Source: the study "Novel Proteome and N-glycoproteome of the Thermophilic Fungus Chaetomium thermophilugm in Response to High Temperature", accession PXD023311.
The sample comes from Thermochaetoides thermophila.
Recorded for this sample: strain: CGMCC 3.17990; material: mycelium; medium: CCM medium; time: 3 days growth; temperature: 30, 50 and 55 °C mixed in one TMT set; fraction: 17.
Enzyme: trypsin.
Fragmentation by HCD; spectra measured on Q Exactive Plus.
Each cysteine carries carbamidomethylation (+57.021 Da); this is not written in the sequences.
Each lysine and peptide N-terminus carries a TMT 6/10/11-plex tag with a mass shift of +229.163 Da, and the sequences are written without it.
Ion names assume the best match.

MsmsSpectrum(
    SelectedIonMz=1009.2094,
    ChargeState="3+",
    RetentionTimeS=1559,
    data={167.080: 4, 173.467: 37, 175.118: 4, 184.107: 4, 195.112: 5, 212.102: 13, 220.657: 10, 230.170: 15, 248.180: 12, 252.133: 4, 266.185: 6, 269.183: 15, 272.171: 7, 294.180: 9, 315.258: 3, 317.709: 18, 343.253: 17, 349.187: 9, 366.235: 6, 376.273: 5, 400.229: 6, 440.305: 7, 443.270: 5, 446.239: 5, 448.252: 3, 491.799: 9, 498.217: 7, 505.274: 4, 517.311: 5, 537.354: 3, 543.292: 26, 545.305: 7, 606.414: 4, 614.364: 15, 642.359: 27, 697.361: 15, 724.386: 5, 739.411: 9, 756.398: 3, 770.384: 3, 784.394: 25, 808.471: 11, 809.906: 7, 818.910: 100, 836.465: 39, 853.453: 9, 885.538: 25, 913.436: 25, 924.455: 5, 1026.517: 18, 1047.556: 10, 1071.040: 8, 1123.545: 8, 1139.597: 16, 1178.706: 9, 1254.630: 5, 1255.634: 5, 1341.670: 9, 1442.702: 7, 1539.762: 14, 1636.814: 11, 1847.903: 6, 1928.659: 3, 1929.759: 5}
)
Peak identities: y1+ = 175.118 | y2+ = 272.171 | y3+ = 400.229 | y6+ = 697.361 | y6++ = 349.187 | y7+ = 784.394 | y8+ = 913.436 | y9+ = 1026.517 | y10+ = 1139.597 | y11+ = 1254.630 | y12+ = 1341.670 | y13+ = 1442.702 | y14+ = 1539.762 | y14++ = 770.384 | y15+ = 1636.814 | y15++ = 818.910 | y17+ = 1847.903 | y17++ = 924.455 | y20++ = 1071.040 | b1+ = 343.253 | b2+ = 440.305 | b3+ = 537.354 | b7+ = 885.538 | b10+ = 1178.706 | y15-H2O++ = 809.906 | a1+ = 315.258 | int. PN-CO = 184.107 | int. PP = 195.112 | int. PN = 212.102 | int. PPG = 252.133 | int. PPV = 294.180 | int. PPPPG = 446.239 | int. PGPPV = 448.252 | int. PPTSD = 498.217 | int. PPVPN = 505.274 | int. PPPPPG = 543.292 | int. PPGPPV = 545.305 | intact tag = 230.170 | y11+ isotope = 1255.634
Putative peptide: IPPPPPGPPVPNPPTSDLIESPAEQPR, 99%
PTMs: only the fixed ones
Formula: C135[13C]4H218N33[15N]O41
Theoretical neutral mass: 3024.6123 Da
Mass error: -2.0 ppm
Share of listed intensity explained: 63%
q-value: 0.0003
Order taken from the database: P4-G7, P8-V10, P11-N12, P22-E24